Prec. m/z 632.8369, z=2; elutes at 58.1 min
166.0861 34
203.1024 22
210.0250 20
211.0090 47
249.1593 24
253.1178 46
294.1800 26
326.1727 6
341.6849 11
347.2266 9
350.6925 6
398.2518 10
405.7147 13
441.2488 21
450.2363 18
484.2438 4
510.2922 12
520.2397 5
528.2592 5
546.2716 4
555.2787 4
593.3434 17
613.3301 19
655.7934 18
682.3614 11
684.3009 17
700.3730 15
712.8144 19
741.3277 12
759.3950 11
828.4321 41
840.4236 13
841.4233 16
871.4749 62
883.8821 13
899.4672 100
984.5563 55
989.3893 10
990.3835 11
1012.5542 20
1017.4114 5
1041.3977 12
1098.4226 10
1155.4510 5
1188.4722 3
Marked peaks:
- 166.0861: y1 +F
- 253.1178: y2 +S
- 398.2518: b3 +RLQ
- 700.3730: b7
- 350.6925: b7²⁺
- 828.4321: b8 +Q
- 899.4672: b9 +A
- 450.2363: b9²⁺
- 1012.5542: b10 +I
- 682.3614: b7-H2O
- 341.6849: b7-H2O²⁺
- 405.7147: b8-H2O²⁺
- 871.4749: a9
- 984.5563: a10
Peptide call: RLQGTGSQAISF - confident
Modifications: none | Formula: C54H89N17O18 | Calculated mass: 1263.6571 Da | Precursor error: +1.7 ppm | Intensity explained: 51% | Bond coverage: 6 of 11 | Protein's organism: Salmo salar | Precursor neutral mass: 1263.659 Da | Specificity: one end was not made by the enzyme | Stretches of unproven order: R1-Q3, G4-S7

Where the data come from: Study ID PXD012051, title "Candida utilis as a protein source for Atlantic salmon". Sample origin: Salmo salar. The sample: material: blood plasma. Protein digestion was performed with trypsin. Note that the instrument was Q Exactive.